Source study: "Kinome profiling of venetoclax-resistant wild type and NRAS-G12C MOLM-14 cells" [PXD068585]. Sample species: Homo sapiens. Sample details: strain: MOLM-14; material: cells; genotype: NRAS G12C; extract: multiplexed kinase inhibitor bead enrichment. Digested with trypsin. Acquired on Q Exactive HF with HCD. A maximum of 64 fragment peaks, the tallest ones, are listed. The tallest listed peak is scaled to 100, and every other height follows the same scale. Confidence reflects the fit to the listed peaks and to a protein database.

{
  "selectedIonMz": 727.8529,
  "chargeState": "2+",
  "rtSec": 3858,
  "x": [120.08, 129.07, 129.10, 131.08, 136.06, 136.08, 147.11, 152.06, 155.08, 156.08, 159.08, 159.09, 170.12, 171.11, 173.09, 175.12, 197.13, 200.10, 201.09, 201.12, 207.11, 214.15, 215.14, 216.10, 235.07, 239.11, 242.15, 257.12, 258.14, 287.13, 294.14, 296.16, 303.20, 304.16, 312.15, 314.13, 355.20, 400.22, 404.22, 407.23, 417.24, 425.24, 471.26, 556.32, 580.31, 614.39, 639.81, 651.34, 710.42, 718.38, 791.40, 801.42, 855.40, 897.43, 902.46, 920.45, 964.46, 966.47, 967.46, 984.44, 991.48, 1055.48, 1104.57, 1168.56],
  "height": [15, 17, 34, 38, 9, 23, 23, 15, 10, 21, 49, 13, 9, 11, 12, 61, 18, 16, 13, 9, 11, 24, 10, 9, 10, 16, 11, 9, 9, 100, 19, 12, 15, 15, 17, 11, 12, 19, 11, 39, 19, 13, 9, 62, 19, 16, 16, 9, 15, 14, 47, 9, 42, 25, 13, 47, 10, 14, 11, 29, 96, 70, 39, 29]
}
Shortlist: {"SAQIAEGM(ox)AYIER": "secure"}
Elemental formula: C61H99N17O22S
Matched intensity: 53%
Observed mass: 1453.691 Da
Specificity: one end was not made by the enzyme
Peak identities: 175.12 is y1; 304.16 is y2; 417.24 is y3; 580.31 is y4; 651.34 is y5; 855.40 is y7; 984.44 is y8; 1055.48 is y9; 1168.56 is y10; 159.08 is b2; 287.13 is b3; 400.22 is b4; 471.26 is b5; 791.40 is y7-CH4SO; 920.45 is y8-CH4SO; 991.48 is y9-CH4SO; 1104.57 is y10-CH4SO; 639.81 is y11-H2O++; 131.08 is a2; 136.08 is immonium Y